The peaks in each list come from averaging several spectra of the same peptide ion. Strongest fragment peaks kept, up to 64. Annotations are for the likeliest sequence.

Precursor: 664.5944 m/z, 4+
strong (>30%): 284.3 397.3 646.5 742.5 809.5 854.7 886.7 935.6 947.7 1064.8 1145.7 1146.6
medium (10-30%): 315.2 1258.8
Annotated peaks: y6+ at 646.5; y7+ at 809.5; y11+ at 1145.7; y12+ at 1258.8; y17++ at 886.7; y21++ at 1064.8; b4-H2O+ at 397.3; y11+ isotope at 1146.6
Top hit: TITVLAVAN[+0.9840]GDM[+15.9949]GHLAAGHYSLGTIR (60%); anything else (40%)

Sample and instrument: This sample is of Zea mays origin. Fragmentation: HCD. Fragment tolerance: 0.5 m/z.